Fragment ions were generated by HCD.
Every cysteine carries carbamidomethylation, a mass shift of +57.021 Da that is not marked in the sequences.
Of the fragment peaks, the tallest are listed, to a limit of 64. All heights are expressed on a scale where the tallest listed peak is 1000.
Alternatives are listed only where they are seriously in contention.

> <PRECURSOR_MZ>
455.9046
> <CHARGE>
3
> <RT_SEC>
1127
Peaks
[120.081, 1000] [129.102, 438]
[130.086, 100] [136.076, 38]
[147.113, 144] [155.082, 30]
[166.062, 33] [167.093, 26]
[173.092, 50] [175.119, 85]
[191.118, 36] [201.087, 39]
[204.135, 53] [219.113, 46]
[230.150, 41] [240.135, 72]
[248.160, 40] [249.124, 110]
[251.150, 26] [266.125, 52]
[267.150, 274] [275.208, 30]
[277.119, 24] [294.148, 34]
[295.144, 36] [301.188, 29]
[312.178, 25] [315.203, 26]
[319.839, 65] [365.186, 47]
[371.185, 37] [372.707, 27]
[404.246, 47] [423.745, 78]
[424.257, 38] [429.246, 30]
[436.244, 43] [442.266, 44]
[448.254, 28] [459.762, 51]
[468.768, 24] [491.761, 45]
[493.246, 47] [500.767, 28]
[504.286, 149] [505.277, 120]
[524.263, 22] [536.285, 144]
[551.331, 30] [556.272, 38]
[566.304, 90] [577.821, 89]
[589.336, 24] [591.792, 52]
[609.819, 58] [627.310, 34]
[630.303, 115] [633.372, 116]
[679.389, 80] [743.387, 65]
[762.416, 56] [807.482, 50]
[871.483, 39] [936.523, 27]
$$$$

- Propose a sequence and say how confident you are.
  FFAEKLHQAM[+15.9949]K (confidence 99%)

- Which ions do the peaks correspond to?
  imm F 120.081; y(1)-H2O 129.102; a(2) 267.150; y(9)-CH4SO^2 504.286; y(1) 147.113; y(9)^2 536.285; y(5) 630.303; y(1)-NH3 130.086; y(5)-CH4SO 566.304; y(10)-CH4SO^2 577.821; y(6)-CH4SO 679.389; y(6) 743.387; y(10)^2 609.819; int HQ 266.125; int AE-CO 173.092; y(7)-CH4SO 807.482; y(3) 365.186; y(4) 493.246; y(7)-CH4SO^2 404.246; int FA 219.113; y(8)-H2O^2 491.761; int AEKL 442.266; y(7)^2 436.244; y(2)-CH4SO 230.150; int AE 201.087; y(7) 871.483; int FA-CO 191.118; b(2) 295.144; y(2) 294.148; y(4)-CH4SO 429.246; y(3)-CH4SO 301.188; y(8)^2 500.767; y(8)-CH4SO 936.523; int LH 251.150; y(2)-NH3 277.119; y(8)-CH4SO^2 468.768

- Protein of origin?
  Annexin A1 (ANXA1, P04083), residues 277 to 287.